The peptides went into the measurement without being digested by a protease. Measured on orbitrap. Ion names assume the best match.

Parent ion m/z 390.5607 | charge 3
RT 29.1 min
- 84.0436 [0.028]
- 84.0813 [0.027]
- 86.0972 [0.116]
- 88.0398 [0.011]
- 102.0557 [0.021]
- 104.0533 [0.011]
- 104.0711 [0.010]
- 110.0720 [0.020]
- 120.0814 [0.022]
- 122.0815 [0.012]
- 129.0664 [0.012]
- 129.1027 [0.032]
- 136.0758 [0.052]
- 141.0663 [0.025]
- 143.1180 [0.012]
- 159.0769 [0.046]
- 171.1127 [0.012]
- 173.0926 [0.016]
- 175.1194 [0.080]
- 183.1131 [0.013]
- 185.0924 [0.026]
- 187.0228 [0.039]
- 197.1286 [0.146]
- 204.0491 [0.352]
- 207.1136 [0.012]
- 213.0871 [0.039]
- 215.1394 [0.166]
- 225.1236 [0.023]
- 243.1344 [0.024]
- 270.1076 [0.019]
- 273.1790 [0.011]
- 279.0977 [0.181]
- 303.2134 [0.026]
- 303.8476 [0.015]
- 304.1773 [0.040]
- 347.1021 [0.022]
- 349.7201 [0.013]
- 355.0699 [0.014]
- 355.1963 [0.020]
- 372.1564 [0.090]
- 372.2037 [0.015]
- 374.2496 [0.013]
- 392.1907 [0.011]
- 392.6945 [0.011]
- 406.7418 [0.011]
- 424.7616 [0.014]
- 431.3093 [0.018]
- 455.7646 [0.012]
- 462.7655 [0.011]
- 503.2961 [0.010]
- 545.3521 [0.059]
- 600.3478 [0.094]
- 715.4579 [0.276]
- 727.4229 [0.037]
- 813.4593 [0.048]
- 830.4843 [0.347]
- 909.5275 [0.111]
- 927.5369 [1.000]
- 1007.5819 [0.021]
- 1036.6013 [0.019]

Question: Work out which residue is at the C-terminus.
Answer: R = arginine.

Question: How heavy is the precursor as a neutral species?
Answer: Using (m/z − 1.00728) × 3, the mass is 1168.660 Da.

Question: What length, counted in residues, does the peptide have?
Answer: 10 residues in total.

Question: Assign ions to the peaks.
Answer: 84.0436 E-H2O immonium | 84.0813 K-NH3 immonium | 86.0972 L/I immonium | 88.0398 D immonium | 102.0557 a1 | 143.1180 internal-GL-CO | 171.1127 internal-GL | 175.1194 y1 | 185.0924 internal-PD-CO | 213.0871 internal-PD | 215.1394 a2 | 225.1236 b2-H2O | 243.1344 b2 | 270.1076 internal-PDG | 273.1790 y4++ | 303.2134 y2 | 349.7201 y6-NH3++ | 406.7418 y7-H2O++ | 431.3093 y3 | 545.3521 y4 | 715.4579 y6 | 813.4593 y7-NH3 | 830.4843 y7 | 909.5275 y8-H2O | 927.5369 y8

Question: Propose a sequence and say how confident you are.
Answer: ELPDGLNKKR - 0.99